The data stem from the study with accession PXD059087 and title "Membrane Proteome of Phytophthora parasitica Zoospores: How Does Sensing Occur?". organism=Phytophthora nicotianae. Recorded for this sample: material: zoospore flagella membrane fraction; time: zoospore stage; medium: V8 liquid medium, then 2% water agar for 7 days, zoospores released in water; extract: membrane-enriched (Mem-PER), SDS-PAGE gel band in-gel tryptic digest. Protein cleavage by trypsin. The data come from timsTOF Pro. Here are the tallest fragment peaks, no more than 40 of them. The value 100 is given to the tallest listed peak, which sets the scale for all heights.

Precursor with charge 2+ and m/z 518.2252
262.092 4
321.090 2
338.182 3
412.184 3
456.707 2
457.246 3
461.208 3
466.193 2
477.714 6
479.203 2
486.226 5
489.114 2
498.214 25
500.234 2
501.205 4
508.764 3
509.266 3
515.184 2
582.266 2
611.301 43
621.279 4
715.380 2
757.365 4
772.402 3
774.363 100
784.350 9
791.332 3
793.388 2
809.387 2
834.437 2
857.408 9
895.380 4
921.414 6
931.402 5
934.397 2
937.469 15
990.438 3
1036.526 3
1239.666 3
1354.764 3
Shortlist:
#1 NM(+15.99)YLC(+57.02)YR, 99%
Formula: C44H66N12O13S2
Calculated mass: 1034.4314 Da
Intensity explained: 62%
Bonds covered: 5 of 6
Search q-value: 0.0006
Observed mass: 1034.436 Da
Order taken from the database: Y6-R7
Fragment ions:
| m/z | ion |
|---|---|
| 262.092 | b2 |
| 338.182 | y2 |
| 461.208 | y6++ |
| 486.226 | precursor-CH4SO++ |
| 498.214 | y3 |
| 611.301 | y4 |
| 774.363 | y5 |
| 921.414 | y6 |